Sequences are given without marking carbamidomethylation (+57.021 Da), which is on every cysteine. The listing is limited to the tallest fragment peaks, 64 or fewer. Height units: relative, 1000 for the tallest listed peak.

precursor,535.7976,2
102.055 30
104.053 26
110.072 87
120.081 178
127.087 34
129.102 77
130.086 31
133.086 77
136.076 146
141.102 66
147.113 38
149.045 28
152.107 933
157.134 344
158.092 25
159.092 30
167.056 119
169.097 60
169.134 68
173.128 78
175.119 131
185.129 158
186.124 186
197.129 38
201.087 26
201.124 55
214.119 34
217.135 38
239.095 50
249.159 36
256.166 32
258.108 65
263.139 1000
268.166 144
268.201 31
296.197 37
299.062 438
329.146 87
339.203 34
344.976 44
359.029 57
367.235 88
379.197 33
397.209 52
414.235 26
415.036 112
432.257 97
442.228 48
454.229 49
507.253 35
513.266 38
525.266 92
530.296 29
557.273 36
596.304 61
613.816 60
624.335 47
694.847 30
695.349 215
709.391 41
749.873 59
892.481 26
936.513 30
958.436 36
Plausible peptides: {"AIAGEAK(+68.03)VPF": "90%"}
Modifications: crotonylation on K7 | Precursor mass error: -0.1 ppm | Share of listed intensity explained: 35% | Bonds covered: 6 of 9 | Protein's organism: Escherichia coli | Neutral mass: 1069.581 Da | Peptide ends: one end was not made by the enzyme
Identified fragments: immonium E = 102.055; immonium F = 120.081; a2 = 157.134; b2 = 185.129; b3 = 256.166; int. AGE = 258.108; y2 = 263.139; int. AGEA = 329.146; int. AK(+68.03)V = 367.235; int. EAK(+68.03)-H2O = 379.197; int. EAK(+68.03) = 397.209; a5 = 414.235; b5 = 442.228; int. GEAK(+68.03) = 454.229; b6 = 513.266; b7 = 709.391

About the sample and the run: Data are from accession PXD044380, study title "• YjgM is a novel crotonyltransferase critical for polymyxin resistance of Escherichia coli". The sample was obtained from Escherichia coli. Recorded for this sample: material: whole-cell protein; genotype: wild type; extract: crotonyl-lysine peptide enrichment. Digest: trypsin. The spectra come from Q Exactive, and fragmentation was by HCD.